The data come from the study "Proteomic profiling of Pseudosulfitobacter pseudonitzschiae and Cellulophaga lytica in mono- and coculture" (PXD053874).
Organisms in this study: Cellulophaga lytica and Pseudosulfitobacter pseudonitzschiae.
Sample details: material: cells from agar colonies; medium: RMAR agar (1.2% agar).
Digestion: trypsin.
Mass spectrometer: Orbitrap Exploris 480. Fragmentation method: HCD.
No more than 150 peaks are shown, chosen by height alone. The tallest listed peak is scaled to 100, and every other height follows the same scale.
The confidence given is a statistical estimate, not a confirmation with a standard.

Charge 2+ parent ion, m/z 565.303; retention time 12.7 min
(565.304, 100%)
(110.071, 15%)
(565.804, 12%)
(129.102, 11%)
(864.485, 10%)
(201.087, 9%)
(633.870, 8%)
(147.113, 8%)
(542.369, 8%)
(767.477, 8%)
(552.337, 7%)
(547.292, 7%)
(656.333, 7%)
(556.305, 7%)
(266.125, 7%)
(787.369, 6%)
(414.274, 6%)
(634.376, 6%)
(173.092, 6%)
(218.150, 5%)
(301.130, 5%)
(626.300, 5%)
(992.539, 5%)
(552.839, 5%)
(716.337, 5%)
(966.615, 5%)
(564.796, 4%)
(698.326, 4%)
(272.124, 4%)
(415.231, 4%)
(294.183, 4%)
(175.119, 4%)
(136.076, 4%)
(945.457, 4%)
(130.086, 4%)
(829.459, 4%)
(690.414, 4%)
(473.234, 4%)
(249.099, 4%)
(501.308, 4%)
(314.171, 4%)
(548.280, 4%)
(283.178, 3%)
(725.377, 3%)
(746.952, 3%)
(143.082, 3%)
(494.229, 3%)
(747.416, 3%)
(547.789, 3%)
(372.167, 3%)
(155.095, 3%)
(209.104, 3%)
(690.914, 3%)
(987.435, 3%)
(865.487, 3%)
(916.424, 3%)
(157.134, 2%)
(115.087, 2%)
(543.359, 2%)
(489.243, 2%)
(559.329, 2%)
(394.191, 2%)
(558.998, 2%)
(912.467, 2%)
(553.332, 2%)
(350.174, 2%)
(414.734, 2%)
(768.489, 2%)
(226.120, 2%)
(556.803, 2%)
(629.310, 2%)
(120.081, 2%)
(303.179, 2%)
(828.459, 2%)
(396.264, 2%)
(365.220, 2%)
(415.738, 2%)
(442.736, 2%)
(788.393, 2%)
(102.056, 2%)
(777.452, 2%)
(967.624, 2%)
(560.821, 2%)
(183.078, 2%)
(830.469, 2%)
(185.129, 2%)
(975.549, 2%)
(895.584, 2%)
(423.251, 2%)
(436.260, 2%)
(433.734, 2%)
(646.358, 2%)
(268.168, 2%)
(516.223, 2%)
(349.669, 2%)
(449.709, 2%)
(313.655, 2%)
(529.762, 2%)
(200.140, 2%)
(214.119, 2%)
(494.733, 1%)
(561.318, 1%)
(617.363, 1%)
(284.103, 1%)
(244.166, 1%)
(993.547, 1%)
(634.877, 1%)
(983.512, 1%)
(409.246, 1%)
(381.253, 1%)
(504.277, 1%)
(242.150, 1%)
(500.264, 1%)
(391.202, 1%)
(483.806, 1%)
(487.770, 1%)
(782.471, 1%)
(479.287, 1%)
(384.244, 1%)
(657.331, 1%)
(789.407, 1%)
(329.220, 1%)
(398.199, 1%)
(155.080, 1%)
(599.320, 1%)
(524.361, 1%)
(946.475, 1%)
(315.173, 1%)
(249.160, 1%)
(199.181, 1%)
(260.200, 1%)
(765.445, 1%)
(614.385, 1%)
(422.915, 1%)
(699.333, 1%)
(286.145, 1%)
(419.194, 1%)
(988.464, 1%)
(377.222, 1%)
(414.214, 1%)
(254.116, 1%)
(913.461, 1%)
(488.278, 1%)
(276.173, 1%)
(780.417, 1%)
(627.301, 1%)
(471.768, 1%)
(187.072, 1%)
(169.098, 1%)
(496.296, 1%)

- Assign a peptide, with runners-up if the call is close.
  HQSYISPVAK [confident, 99%]

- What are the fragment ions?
  - H immonium, 110.071
- y1-H2O, 129.102
- y1-NH3, 130.086
- Y immonium, 136.076
- y1, 147.113
- y2-H2O, 200.140
- y2, 218.150
- y5-H2O++, 242.150
- b2-NH3, 249.099
- b2, 266.125
- PVA internal, 268.168
- b6-H2O++, 349.669
- y4-H2O, 396.264
- b7-H2O++, 398.199
- y4, 414.274
- y9-H2O++, 487.770
- y5, 501.308
- b4, 516.223
- p-H2O++, 556.305
- p-H2O++ iso1, 556.803
- p++, 565.304
- p++ iso1, 565.804
- y6, 614.385
- b5, 629.310
- b6-H2O, 698.326
- b6-H2O iso1, 699.333
- b6, 716.337
- y7, 777.452
- y8, 864.485
- y8 iso1, 865.487
- b8, 912.467
- b9, 983.512
- y9, 992.539
- y9 iso1, 993.547
Another precursor seems to contribute: EALIYHAKPQPGKIK (3+), giving b2 201.087, y2 260.200, b3 314.171, y5 542.369, y7 767.477, y9 966.615